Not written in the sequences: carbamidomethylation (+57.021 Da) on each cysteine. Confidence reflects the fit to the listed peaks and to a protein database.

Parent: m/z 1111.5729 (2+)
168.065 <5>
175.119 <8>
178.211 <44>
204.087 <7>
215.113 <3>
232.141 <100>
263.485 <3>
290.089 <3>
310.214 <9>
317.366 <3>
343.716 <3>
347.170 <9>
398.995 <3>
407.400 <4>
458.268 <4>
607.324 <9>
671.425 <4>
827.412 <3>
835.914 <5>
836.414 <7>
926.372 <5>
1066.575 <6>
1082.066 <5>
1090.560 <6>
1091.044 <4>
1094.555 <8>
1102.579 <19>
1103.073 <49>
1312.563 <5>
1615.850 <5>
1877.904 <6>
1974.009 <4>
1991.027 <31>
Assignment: LPVIENKVCNRYEFLN[+0.9840]GR (highly likely, 90%)
Molecular formula: C98H156N28O29S; Precursor mass error: -0.1 ppm; Cleavages seen: 6 of 17
Peak labels: 175.119 = y1+, 215.113 = y2-NH3+, 232.141 = y2+, 310.214 = b3+, 347.170 = y3+, 607.324 = y5+, 827.412 = y13-NH3++, 835.914 = y13++, 836.414 = y13++ M+1, 1102.579 = parent-H2O++, 1103.073 = parent-NH3++, 1312.563 = y10-NH3+, 1615.850 = b13+, 1974.009 = b16-NH3+, 1991.027 = b16+

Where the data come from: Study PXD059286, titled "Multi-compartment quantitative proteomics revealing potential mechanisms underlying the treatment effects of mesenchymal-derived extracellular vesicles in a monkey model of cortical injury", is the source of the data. Sample species: Macaca mulatta. Sample conditions: material: depleted plasma; health: cortical injury of primary motor cortex; time: 14 days after injury (before second infusion). The protein sample was treated with trypsin for digestion. Acquisition details: instrument Orbitrap Fusion Lumos, fragmentation HCD.